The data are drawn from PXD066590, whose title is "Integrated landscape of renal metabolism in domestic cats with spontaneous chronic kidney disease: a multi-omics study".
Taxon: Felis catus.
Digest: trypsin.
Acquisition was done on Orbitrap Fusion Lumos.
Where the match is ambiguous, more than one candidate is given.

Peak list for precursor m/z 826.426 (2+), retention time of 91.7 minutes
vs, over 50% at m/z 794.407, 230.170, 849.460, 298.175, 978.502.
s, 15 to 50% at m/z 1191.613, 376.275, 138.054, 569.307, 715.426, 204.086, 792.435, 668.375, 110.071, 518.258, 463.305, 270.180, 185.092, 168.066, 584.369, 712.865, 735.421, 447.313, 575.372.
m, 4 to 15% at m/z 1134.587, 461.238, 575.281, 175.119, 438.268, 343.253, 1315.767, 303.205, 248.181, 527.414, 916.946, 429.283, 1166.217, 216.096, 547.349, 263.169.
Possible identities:
#1 [Acetyl]-AALYGGVEGGGSQSK[TMT6plex] 99%
Modifications: acetylation on the N-terminus and a TMT 6/10/11-plex tag on K15 | Calculated mass: 1650.8416 Da | Intensity explained: 54% | Bond coverage: 11 of 14 | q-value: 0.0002 | Source protein: N-acetyl-D-glucosamine kinase (NAGK, A0ABI7XPT4) | Residues whose order the peaks leave open: A1-A2, G11-Q13
Annotated peaks:
b2: 185.092
internal-SQ: 216.096
whole tag: 230.170
a3: 270.180
b3: 298.175
y1: 376.275
b4: 461.238
y2: 463.305
b5: 518.258
b6: 575.281
y5: 735.421
y6: 792.435
y7: 849.460
y8: 978.502
y10: 1134.587
y11: 1191.613